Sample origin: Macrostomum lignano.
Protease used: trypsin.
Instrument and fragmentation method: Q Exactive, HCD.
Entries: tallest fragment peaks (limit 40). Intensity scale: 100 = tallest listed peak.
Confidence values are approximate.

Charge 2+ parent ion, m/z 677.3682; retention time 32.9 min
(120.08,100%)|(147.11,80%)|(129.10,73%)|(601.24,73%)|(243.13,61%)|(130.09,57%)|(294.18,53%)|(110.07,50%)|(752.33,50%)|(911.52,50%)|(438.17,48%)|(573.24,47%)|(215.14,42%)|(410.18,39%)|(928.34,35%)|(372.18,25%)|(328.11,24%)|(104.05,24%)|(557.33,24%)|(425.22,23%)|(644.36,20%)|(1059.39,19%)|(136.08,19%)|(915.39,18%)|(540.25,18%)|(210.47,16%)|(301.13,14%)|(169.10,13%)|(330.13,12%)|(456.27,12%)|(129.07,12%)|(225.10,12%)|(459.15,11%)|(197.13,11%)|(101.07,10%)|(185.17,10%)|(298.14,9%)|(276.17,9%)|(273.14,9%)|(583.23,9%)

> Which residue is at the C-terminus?
K (lysine).

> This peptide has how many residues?
Number of residues: 13.

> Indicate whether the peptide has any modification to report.
Negative.

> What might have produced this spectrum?
IEEAPAVSPAEIK, 99%

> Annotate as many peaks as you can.
129.10	y1-H2O
130.09	y1-NH3
147.11	y1
215.14	a2
243.13	b2
298.14	int EAP
330.13	int EEA
372.18	b3
456.27	y9²⁺
557.33	y5
644.36	y6
911.52	y9

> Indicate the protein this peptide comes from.
Lethal giant larvae homologue 2 domain-containing protein (BOX15_Mlig026266g1, A0A267EUQ4), residues 1239 to 1251 (shared; other genes: 3).

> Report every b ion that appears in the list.
b2 and b3.

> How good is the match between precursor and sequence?
We calculate m/z 677.3666, so the error is +2.3 ppm.